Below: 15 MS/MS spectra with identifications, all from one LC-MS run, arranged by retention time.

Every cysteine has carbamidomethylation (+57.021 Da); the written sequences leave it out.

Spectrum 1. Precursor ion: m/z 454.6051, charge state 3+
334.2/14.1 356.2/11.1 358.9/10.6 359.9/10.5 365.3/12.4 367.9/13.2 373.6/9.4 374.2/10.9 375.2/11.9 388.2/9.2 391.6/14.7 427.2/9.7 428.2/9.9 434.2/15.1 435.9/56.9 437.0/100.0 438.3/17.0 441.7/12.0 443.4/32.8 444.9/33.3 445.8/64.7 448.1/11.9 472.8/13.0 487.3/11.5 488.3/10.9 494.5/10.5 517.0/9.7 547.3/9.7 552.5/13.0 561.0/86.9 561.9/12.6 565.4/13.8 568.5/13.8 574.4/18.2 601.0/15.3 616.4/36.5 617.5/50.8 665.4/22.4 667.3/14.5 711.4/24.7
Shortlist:
1. KLPNHGVGAIVTR (90%)
Elemental formula: C60H104N20O16 | Theoretical neutral mass: 1360.7939 Da | Precursor mass error: -0.3 ppm | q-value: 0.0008 | Precursor neutral mass: 1360.793 Da | Order not shown by the fragments: P3-V7, G8-I10, V11-R13
Annotation: 373.6 [b_7++], 375.2 [y_3], 494.5 [b_10++], 561.0 [y_11++], 616.4 [y_6], 617.5 [y_12++]

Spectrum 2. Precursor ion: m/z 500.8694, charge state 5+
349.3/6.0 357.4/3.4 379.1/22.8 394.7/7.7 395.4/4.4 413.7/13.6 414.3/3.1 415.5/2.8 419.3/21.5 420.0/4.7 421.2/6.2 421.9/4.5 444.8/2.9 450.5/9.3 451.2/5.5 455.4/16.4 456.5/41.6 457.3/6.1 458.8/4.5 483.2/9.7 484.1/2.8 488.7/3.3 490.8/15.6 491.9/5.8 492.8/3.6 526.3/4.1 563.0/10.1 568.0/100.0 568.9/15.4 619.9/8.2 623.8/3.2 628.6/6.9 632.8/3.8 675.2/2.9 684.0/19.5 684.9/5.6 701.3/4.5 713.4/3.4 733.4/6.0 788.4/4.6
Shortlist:
1. TRGVGELKPGENQPQPDPEKVPK (90%)
Elemental formula: C108H178N32O36 | Theoretical neutral mass: 2499.3082 Da | Precursor mass error: +1.0 ppm | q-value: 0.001 | Precursor neutral mass: 2499.311 Da | Order not shown by the fragments: T1-V4, G5-L7, K8-E11, P14-Q15, P16-K23
Annotation: 413.7 [b_12+++], 414.3 [b_4], 455.4 [y_8++], 456.5 [b_13+++], 563.0 [b_11++], 568.0 [y_10++], 619.9 [b_12++], 684.0 [b_13++], 713.4 [b_7]

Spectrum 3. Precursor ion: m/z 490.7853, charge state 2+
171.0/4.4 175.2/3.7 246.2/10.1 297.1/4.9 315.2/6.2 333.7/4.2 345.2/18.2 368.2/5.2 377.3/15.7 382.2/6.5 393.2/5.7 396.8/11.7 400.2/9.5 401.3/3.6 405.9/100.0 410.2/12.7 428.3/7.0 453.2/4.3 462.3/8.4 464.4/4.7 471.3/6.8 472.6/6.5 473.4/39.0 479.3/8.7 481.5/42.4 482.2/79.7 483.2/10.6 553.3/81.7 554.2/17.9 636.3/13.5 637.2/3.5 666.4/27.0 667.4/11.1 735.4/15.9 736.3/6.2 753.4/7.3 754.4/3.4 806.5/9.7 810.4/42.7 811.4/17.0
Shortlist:
1. GLGSLAHVAR (99%)
Elemental formula: C42H73N15O12 | Theoretical neutral mass: 979.5563 Da | Precursor mass error: -0.3 ppm | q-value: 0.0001 | Precursor neutral mass: 979.556 Da | Order not shown by the fragments: A6-H7
Annotation: 171.0 [b_2], 175.2 [y_1], 246.2 [y_2], 297.1 [b_4-H2O], 315.2 [b_4], 333.7 [y_6++], 345.2 [y_3], 377.3 [y_7++], 396.8 [y_8-H2O++], 400.2 [a_5], 405.9 [y_8++], 410.2 [b_5-H2O], 428.3 [b_5], 453.2 [y_9-H2O++], 462.3 [y_9++], 464.4 [y_4-H2O], 471.3 [a_6], 481.5 [precursor-H2O++], 553.3 [y_5], 554.2 [y_5 13C], 636.3 [b_7], 637.2 [b_7 13C], 666.4 [y_6], 667.4 [y_6 13C], 735.4 [b_8], 753.4 [y_7], 754.4 [y_7 13C], 806.5 [b_9], 810.4 [y_8], 811.4 [y_8 13C]

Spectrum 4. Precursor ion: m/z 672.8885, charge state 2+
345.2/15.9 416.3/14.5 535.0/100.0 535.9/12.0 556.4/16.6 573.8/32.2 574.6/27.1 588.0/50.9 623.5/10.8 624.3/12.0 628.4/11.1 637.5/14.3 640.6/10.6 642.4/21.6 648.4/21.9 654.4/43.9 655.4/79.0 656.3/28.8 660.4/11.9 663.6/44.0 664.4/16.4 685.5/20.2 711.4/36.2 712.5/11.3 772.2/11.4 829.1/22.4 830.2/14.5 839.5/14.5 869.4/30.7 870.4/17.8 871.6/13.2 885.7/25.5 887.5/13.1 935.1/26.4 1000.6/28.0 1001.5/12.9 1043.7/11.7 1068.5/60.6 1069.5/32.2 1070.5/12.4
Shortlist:
1. AVMGFKPVVAPTK (99%)
Elemental formula: C63H105N15O15S | Theoretical neutral mass: 1343.7635 Da | Precursor mass error: -0.8 ppm | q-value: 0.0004 | Precursor neutral mass: 1343.762 Da | Order not shown by the fragments: G4-F5, P7-V9, P11-K13
Annotation: 345.2 [y_3], 416.3 [y_4], 588.0 [y_11++], 637.5 [y_12++], 663.6 [precursor-H2O++], 711.4 [y_7], 712.5 [y_7 13C], 839.5 [y_8], 1000.6 [b_10], 1001.5 [b_10 13C], 1043.7 [y_10]

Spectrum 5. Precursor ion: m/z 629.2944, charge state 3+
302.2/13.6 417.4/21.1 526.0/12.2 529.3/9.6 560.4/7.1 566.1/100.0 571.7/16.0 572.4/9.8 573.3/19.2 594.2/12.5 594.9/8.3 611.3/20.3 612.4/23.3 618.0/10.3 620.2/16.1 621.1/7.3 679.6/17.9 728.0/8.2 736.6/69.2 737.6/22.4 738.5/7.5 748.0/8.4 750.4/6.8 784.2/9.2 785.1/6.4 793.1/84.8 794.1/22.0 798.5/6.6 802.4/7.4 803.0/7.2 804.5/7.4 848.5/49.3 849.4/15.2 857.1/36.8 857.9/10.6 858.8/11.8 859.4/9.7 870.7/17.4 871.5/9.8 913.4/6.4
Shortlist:
1. (ac)-MQLNVAHHYCESINK (99%)
Elemental formula: C80H124N24O25S2 | Theoretical neutral mass: 1884.8611 Da | Precursor mass error: +0.1 ppm | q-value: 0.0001 | Precursor neutral mass: 1884.861 Da | Order not shown by the fragments: V5-A6, C10-N14
Annotation: 302.2 [b_2], 526.0 [y_8++], 529.3 [b_4], 571.7 [y_14+++], 572.4 [y_5-H2O], 573.3 [y_5-NH3], 594.2 [y_9++], 611.3 [b_5-NH3], 679.6 [y_11++], 736.6 [y_12++], 748.0 [b_12-H2O++], 750.4 [y_6], 793.1 [y_13++], 804.5 [b_13-H2O++], 857.1 [y_14++], 870.7 [b_14++], 913.4 [y_7]

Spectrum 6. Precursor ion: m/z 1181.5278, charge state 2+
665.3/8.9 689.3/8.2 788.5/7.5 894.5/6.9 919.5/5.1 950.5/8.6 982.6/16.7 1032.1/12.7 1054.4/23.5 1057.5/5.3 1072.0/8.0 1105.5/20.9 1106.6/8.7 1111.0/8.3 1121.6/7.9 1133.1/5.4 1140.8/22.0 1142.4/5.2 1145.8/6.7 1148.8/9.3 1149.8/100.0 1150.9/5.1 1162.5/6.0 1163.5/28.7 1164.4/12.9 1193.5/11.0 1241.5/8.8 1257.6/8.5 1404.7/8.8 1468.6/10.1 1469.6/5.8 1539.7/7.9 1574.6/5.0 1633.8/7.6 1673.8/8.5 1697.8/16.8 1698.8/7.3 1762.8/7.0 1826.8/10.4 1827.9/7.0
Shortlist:
1. IGEVHEGTATM(ox)DWMVQEQER (98%)
Elemental formula: C98H152N28O36S2 | Theoretical neutral mass: 2361.0365 Da | Precursor mass error: +1.9 ppm | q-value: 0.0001 | Precursor neutral mass: 2361.041 Da | Order not shown by the fragments: I1-E3, G7-T8, T10-D12, Q16-R20
Annotation: 665.3 [b_6], 689.3 [y_5], 788.5 [y_6], 894.5 [b_9], 919.5 [y_7], 982.6 [y_16++], 1032.1 [y_17++], 1105.5 [y_8], 1106.6 [y_8 13C], 1257.6 [b_12], 1468.6 [y_11], 1469.6 [y_11 13C], 1539.7 [y_12], 1574.6 [b_14], 1673.8 [b_15], 1697.8 [y_14], 1698.8 [y_14 13C], 1826.8 [y_15], 1827.9 [y_15 13C]

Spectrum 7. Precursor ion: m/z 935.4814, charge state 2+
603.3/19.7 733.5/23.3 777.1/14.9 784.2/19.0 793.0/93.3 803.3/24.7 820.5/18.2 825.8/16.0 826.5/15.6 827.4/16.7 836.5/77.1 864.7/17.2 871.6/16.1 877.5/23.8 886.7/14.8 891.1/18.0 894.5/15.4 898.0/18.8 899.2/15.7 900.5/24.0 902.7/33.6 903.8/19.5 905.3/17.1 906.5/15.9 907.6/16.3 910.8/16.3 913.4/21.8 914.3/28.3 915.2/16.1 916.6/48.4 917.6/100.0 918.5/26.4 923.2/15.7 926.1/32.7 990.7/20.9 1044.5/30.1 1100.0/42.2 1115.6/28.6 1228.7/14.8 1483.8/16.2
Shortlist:
1. VVSPTGTLALQAESEPDR (90%)
Elemental formula: C79H132N22O30 | Theoretical neutral mass: 1868.9480 Da | Precursor mass error: +0.1 ppm | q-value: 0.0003 | Precursor neutral mass: 1868.948 Da | Order not shown by the fragments: P4-T7, L10-Q11, A12-E13, S14-E15, P16-R18
Annotation: 603.3 [y_5], 793.0 [y_15++], 803.3 [y_7], 836.5 [y_16++], 913.4 [y_8-H2O], 926.1 [precursor-H2O++], 1044.5 [y_9], 1115.6 [y_10], 1228.7 [y_11], 1483.8 [b_15]

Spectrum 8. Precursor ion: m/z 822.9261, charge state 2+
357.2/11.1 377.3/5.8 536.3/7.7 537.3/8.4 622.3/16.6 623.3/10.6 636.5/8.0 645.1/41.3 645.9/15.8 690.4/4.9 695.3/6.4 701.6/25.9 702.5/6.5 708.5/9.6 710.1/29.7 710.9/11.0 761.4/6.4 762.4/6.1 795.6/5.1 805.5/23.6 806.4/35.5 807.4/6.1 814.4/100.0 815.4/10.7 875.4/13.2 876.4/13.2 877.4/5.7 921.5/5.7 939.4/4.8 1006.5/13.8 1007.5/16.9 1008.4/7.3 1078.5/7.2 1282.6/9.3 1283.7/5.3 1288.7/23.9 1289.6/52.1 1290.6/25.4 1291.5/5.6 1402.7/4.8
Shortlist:
1. IIHSCIVSLMQDTK (90%)
Elemental formula: C70H121N19O22S2 | Theoretical neutral mass: 1643.8375 Da | Precursor mass error: +0.1 ppm | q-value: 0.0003 | Precursor neutral mass: 1643.838 Da | Order not shown by the fragments: H3-I6, V7-L9, M10-Q11, D12-K14
Annotation: 622.3 [y_5], 710.1 [y_12++], 795.6 [a_7], 805.5 [b_7-H2O or y_7-NH3], 921.5 [y_8], 1282.6 [b_11], 1283.7 [b_11 13C]

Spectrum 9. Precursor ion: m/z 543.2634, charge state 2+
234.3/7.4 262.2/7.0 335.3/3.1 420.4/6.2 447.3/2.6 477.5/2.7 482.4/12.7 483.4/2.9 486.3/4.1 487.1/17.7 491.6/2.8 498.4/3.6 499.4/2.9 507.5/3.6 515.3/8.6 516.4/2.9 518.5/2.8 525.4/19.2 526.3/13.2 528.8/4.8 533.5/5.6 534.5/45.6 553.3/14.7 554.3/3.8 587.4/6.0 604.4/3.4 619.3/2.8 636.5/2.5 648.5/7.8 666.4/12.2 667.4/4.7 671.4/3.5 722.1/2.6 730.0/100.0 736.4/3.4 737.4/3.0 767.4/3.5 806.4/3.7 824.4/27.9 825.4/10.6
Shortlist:
1. NFGTLAFCR (99%)
Elemental formula: C48H72N14O13S | Theoretical neutral mass: 1084.5124 Da | Precursor mass error: -0.1 ppm | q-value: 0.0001 | Precursor neutral mass: 1084.512 Da | Order not shown by the fragments: N1-F2, C8-R9
Annotation: 234.3 [a_2], 262.2 [b_2], 335.3 [y_2], 420.4 [b_4], 482.4 [y_3], 483.4 [y_3 13C], 515.3 [b_5-H2O], 533.5 [b_5], 534.5 [precursor-H2O++], 553.3 [y_4], 554.3 [y_4 13C], 587.4 [b_6-NH3], 604.4 [b_6], 666.4 [y_5], 667.4 [y_5 13C], 767.4 [y_6], 824.4 [y_7], 825.4 [y_7 13C]

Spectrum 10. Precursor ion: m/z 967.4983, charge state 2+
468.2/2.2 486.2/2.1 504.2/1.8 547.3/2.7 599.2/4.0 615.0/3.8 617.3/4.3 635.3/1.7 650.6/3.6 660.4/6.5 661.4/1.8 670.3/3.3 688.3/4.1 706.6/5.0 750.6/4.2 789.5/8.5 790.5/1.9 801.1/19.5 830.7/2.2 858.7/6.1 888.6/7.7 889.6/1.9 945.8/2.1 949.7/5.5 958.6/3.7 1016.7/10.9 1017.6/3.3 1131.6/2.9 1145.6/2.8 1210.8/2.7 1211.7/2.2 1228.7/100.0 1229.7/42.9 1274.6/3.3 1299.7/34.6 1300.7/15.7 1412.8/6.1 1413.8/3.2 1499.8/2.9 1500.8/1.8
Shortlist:
1. SMDTSLAPDKVELATISR (99%)
Elemental formula: C81H140N22O30S | Theoretical neutral mass: 1932.9826 Da | Precursor mass error: -0.3 ppm | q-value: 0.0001 | Precursor neutral mass: 1932.982 Da | Order not shown by the fragments: S1-M2, A14-R18
Annotation: 504.2 [b_5-H2O], 547.3 [y_5], 615.0 [y_11++], 617.3 [b_6-H2O], 635.3 [b_6], 650.6 [y_12++], 660.4 [y_6], 661.4 [y_6 13C], 688.3 [b_7-H2O], 750.6 [y_14++], 789.5 [y_7], 790.5 [y_7 13C], 801.1 [y_15++], 858.7 [y_16++], 888.6 [y_8], 889.6 [y_8 13C], 958.6 [precursor-H2O++], 1016.7 [y_9], 1017.6 [y_9 13C], 1131.6 [y_10], 1145.6 [b_11], 1210.8 [y_11-H2O], 1228.7 [y_11], 1229.7 [y_11 13C], 1274.6 [b_12], 1299.7 [y_12], 1300.7 [y_12 13C], 1412.8 [y_13], 1413.8 [y_13 13C], 1499.8 [y_14], 1500.8 [y_14 13C]

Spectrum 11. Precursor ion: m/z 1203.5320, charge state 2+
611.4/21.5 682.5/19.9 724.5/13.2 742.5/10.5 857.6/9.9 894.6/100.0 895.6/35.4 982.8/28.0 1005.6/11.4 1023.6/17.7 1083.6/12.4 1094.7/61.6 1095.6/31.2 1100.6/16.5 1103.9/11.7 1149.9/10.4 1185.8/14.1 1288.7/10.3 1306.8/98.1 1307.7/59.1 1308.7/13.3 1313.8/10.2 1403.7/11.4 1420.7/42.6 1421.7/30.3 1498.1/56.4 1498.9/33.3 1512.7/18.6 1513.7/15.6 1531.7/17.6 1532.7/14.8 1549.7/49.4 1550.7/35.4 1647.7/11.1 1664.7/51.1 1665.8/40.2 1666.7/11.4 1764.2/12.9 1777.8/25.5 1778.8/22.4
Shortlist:
1. EALEWLDENPDAEPDEYKDK (99%)
Elemental formula: C105H152N24O41 | Theoretical neutral mass: 2405.0547 Da | Precursor mass error: -2.2 ppm | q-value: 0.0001 | Precursor neutral mass: 2405.049 Da | Order not shown by the fragments: E1-A2, L3-E4, P10-D11, P14-D15, E16-K20
Annotation: 611.4 [b_5-H2O], 682.5 [y_5], 724.5 [b_6-H2O], 742.5 [b_6], 857.6 [b_7], 894.6 [y_7], 895.6 [y_7 13C], 982.8 [y_16++], 1005.6 [y_8-H2O], 1023.6 [y_8], 1083.6 [b_9-NH3], 1094.7 [y_9], 1095.6 [y_9 13C], 1100.6 [b_9], 1103.9 [y_18++], 1288.7 [y_11-H2O], 1306.8 [y_11], 1307.7 [y_11 13C], 1403.7 [y_12-NH3], 1420.7 [y_12], 1421.7 [y_12 13C], 1512.7 [b_13], 1513.7 [b_13 13C], 1531.7 [y_13-H2O], 1532.7 [y_13-H2O 13C], 1549.7 [y_13], 1550.7 [y_13 13C], 1647.7 [y_14-NH3], 1664.7 [y_14], 1665.8 [y_14 13C], 1777.8 [y_15], 1778.8 [y_15 13C]

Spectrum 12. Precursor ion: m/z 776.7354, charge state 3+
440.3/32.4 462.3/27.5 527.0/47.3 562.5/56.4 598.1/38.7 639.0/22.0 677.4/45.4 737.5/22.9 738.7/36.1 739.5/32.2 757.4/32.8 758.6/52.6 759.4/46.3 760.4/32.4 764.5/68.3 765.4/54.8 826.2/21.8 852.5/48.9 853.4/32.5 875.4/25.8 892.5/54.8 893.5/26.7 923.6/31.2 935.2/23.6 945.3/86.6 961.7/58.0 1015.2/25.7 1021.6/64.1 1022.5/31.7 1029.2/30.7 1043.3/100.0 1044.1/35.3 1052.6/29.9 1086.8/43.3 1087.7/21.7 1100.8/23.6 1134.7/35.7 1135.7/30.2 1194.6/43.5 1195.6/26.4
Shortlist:
1. RPADALLDAEAALEQSGGRYPK (99%)
Elemental formula: C100H162N30O34 | Theoretical neutral mass: 2327.1870 Da | Precursor mass error: -1.1 ppm | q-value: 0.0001 | Precursor neutral mass: 2327.184 Da | Order not shown by the fragments: P2-D4, A5-L7, G17-R19, P21-K22
Annotation: 440.3 [b_4], 462.3 [b_9++], 527.0 [b_10++], 562.5 [b_11++], 598.1 [b_12++], 639.0 [y_12++], 677.4 [y_6], 737.5 [b_7], 764.5 [y_7], 826.2 [b_16++], 852.5 [b_8], 853.4 [b_8 13C], 875.4 [y_8-NH3], 892.5 [y_8], 893.5 [y_8 13C], 923.6 [b_9], 945.3 [y_18++], 961.7 [b_19++], 1021.6 [y_9], 1022.5 [y_9 13C], 1043.3 [b_20++], 1052.6 [b_10], 1086.8 [y_21++], 1134.7 [y_10], 1135.7 [y_10 13C], 1194.6 [b_12], 1195.6 [b_12 13C]

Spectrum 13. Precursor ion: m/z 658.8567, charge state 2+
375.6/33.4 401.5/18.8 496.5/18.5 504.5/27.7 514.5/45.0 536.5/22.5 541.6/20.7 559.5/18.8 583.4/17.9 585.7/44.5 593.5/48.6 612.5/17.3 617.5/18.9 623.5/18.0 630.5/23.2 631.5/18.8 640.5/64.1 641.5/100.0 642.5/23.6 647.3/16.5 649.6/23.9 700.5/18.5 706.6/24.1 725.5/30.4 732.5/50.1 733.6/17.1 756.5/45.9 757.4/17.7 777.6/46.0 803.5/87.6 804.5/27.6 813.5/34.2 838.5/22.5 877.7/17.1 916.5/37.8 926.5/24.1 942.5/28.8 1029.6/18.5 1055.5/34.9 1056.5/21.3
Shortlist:
1. SAELLADLESLR (99%)
Elemental formula: C56H97N15O21 | Theoretical neutral mass: 1315.6983 Da | Precursor mass error: +0.4 ppm | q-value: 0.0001 | Precursor neutral mass: 1315.699 Da | Order not shown by the fragments: S1-L4, S10-R12
Annotation: 375.6 [y_3], 401.5 [b_4], 496.5 [b_5-H2O], 504.5 [y_4], 514.5 [b_5], 585.7 [b_6], 617.5 [y_5], 700.5 [b_7], 732.5 [y_6], 733.6 [y_6 13C], 803.5 [y_7], 804.5 [y_7 13C], 813.5 [b_8], 916.5 [y_8], 942.5 [b_9], 1029.6 [y_9 or b_10]

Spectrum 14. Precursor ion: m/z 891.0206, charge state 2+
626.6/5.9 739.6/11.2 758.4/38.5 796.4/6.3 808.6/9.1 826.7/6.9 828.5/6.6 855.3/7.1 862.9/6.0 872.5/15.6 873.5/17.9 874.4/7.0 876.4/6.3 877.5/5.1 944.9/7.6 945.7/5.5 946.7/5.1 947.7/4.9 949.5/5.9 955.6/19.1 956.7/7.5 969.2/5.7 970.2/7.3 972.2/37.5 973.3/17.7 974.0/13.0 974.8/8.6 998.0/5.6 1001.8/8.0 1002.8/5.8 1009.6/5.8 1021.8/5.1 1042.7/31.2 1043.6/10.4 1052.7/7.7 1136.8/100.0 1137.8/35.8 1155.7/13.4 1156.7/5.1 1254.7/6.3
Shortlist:
1. VSQVLVLSPWQGLGLGK (90%)
Elemental formula: C83H137N21O22 | Theoretical neutral mass: 1780.0247 Da | Precursor mass error: +1.1 ppm | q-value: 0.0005 | Precursor neutral mass: 1780.027 Da | Order not shown by the fragments: V1-L5, P9-K17
Annotation: 626.6 [b_6], 739.6 [b_7], 808.6 [b_8-H2O], 826.7 [b_8], 955.6 [y_9], 956.7 [y_9 13C], 1042.7 [y_10], 1043.6 [y_10 13C], 1155.7 [y_11], 1156.7 [y_11 13C], 1254.7 [y_12]

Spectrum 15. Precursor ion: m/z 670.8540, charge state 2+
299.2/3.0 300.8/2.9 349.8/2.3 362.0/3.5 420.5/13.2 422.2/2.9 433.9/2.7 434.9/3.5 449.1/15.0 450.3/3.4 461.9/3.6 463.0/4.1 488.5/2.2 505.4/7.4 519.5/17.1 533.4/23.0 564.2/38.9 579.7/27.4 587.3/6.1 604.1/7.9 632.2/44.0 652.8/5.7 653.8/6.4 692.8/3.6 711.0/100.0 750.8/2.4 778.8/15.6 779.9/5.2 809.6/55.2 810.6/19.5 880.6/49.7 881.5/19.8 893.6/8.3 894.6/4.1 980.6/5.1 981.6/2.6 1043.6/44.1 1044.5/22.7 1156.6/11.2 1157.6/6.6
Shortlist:
1. LAIYAVFDSWR (99%)
Elemental formula: C65H93N15O16 | Theoretical neutral mass: 1339.6925 Da | Precursor mass error: +0.7 ppm | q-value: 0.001 | Precursor neutral mass: 1339.693 Da | Order not shown by the fragments: L1-A2, V6-F7, W10-R11
Annotation: 778.8 [b_7], 779.9 [b_7 13C], 809.6 [y_6], 810.6 [y_6 13C], 880.6 [y_7], 881.5 [y_7 13C], 893.6 [b_8], 894.6 [b_8 13C], 980.6 [b_9], 981.6 [b_9 13C], 1043.6 [y_8], 1044.5 [y_8 13C], 1156.6 [y_9], 1157.6 [y_9 13C]

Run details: The sample was sourced from Chlamydomonas reinhardtii. The sample: run type: fraction series; material: whole cells; fraction: 50. The protein sample was treated with trypsin for digestion. These are CID spectra. Low-resolution MS/MS; allow 0.5 m/z on fragment masses.